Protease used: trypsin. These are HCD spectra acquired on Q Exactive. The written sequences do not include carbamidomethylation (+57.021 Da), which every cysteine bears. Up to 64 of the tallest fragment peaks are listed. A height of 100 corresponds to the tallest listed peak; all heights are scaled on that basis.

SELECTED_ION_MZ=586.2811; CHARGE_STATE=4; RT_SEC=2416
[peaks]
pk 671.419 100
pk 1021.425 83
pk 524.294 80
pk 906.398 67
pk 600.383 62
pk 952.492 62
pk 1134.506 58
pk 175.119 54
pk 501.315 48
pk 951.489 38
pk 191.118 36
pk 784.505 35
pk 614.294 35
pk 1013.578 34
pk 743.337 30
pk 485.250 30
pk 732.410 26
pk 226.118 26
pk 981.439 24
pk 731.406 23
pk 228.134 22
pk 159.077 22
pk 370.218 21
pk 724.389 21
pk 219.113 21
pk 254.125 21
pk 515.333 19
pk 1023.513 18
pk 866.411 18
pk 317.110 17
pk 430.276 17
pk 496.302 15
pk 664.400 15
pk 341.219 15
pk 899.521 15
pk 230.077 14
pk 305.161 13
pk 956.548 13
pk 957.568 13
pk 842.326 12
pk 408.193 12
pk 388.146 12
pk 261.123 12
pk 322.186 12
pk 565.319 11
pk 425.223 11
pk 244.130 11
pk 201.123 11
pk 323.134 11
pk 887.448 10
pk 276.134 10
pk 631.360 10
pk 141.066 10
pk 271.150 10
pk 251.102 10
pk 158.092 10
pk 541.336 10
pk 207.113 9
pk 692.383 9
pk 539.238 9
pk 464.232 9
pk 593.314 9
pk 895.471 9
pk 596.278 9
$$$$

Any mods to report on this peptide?
Nope.

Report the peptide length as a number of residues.
It contains 20 residues.

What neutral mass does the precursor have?
2341.095 Da, calculated as (m/z − 1.00728) × 4.

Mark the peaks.
175.12 y1 +R | 322.19 y2 +F | 485.25 y3 +Y | 614.29 y4 +E | 743.34 y5 +E | 906.40 y6 +Y | 1021.43 y7 +D | 1134.51 y8 +L | 370.22 b3 +VNR | 524.29 b5 +PG | 692.38 b7 +PA | 158.09 y1-NH3 | 305.16 y2-NH3 | 596.28 y4-H2O | 496.30 a5 | 226.12 int GPA | 425.22 int NRPG

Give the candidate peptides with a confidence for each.
VNRPGPASADDKLDYEEYFR (0.99)

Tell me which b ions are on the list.
b3, b5 and b7.

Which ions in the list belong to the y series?
y1, y2, y3, y4, y5, y6, y7 and y8.

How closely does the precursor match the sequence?
Taking 586.2816 as the calculated m/z, the error equals -0.9 ppm.

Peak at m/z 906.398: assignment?
m/z 906.398 corresponds to y6, i.e. the last 6 residues (YEEYFR), charge 1+.